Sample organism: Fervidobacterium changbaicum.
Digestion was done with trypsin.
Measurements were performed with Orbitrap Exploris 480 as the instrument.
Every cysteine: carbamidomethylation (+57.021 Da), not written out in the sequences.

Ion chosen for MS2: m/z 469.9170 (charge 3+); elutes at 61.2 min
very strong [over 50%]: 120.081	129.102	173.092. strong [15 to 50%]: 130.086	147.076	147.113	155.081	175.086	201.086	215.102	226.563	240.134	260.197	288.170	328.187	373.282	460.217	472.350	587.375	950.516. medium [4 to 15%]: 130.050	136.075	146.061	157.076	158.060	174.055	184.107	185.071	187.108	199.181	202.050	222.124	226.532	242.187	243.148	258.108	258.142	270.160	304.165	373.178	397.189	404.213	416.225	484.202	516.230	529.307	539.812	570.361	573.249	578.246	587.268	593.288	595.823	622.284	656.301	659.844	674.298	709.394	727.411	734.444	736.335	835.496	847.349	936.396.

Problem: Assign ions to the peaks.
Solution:
147.113: y1+ +K
260.197: y2+ +L
373.282: y3+ +L
472.350: y4+ +V
587.375: y5+ +D
734.444: y6+ +F
835.496: y7+ +T
950.516: y8+ +D
539.812: y9++ +K
201.086: b2+ +AE
573.249: b5+ +EKD
674.298: b6+ +T
936.396: b8+ +FD
129.102: y1-H2O+
130.086: y1-NH3+
242.187: y2-H2O+
595.823: y10-NH3++
659.844: y11-H2O++
173.092: a2+
187.108: internal DV-CO
215.102: internal DV
240.134: internal EK-H2O
258.142: internal EK
328.187: internal DVL
120.081: imm F

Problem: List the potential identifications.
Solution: AEEKDTFDVLLK, 0.99

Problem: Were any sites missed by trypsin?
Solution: The peptide has 1, after K4.

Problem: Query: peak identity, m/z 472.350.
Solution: Identity of m/z 472.350: y4+ - the last 4 residues (VLLK), charge 1+.

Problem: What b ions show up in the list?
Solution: b2, b5, b6 and b8.

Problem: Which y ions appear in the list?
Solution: y1, y2, y3, y4, y5, y6, y7, y8 and y9.